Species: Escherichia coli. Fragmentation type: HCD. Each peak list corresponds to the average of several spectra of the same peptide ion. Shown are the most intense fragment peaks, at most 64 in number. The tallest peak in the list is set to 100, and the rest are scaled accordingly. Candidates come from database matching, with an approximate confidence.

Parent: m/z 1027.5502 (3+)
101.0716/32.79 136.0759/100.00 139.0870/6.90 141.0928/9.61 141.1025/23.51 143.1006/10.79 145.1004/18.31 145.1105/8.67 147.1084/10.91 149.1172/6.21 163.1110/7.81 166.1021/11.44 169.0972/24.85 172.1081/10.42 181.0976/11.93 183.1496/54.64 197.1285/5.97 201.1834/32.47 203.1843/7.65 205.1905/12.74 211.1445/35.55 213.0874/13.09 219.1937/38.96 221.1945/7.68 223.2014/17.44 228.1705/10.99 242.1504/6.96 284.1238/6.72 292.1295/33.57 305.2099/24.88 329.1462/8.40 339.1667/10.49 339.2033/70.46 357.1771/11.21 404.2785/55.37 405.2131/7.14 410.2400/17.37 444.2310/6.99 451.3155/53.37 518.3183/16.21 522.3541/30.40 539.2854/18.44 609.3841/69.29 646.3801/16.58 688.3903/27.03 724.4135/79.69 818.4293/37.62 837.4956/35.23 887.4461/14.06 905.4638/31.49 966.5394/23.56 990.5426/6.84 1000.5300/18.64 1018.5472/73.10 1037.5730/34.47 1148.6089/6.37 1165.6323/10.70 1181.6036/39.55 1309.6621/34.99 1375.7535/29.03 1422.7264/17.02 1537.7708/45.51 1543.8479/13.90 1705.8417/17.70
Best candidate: (itraq8)-VNQGDSLYQIDPAPLQAELN(deam)SAK(itraq8)
Certainty: very high, 99%
Chemical formula: C121[13C]14H218N34[15N]2O45
Taxon: Escherichia coli
Order not fixed by the main ion series: G4-D5, P12-A13, P14-L15
Fragment annotation:
101.0716/32.79 [imm. Q] 136.0759/100.00 [imm. Y] 139.0870/6.90 [unknown] 141.0928/9.61 [unknown] 141.1025/23.51 [internal PA-CO] 143.1006/10.79 [unknown] 145.1004/18.31 [unknown] 145.1105/8.67 [unknown] 147.1084/10.91 [unknown] 149.1172/6.21 [unknown] 163.1110/7.81 [unknown] 166.1021/11.44 [unknown] 169.0972/24.85 [internal PA] 172.1081/10.42 [unknown] 181.0976/11.93 [unknown] 183.1496/54.64 [internal PL-CO] 197.1285/5.97 [unknown] 201.1834/32.47 [unknown] 203.1843/7.65 [unknown] 205.1905/12.74 [unknown] 211.1445/35.55 [internal PL] 213.0874/13.09 [internal DP] 219.1937/38.96 [unknown] 221.1945/7.68 [unknown] 223.2014/17.44 [unknown] 228.1705/10.99 [unknown] 242.1504/6.96 [internal QI] 284.1238/6.72 [internal DPA] 292.1295/33.57 [internal YQ] 305.2099/24.88 [whole tag] 329.1462/8.40 [internal QAE] 339.1667/10.49 [unknown] 339.2033/70.46 [internal PLQ] 357.1771/11.21 [internal QID] 404.2785/55.37 [b1] 405.2131/7.14 [internal LYQ] 410.2400/17.37 [y5-H2O++] 444.2310/6.99 [unknown] 451.3155/53.37 [y1] 518.3183/16.21 [b2] 522.3541/30.40 [y2] 539.2854/18.44 [internal PLQAE] 609.3841/69.29 [y3] 646.3801/16.58 [b3] 688.3903/27.03 [y10++] 724.4135/79.69 [y4] 818.4293/37.62 [b5] 837.4956/35.23 [y5] 887.4461/14.06 [b6-H2O] 905.4638/31.49 [b6] 966.5394/23.56 [y6] 990.5426/6.84 [a7] 1000.5300/18.64 [b7-H2O] 1018.5472/73.10 [b7] 1037.5730/34.47 [y7] 1148.6089/6.37 [y8-NH3] 1165.6323/10.70 [y8] 1181.6036/39.55 [b8] 1309.6621/34.99 [b9] 1375.7535/29.03 [y10] 1422.7264/17.02 [b10] 1537.7708/45.51 [b11] 1543.8479/13.90 [y12] 1705.8417/17.70 [b13]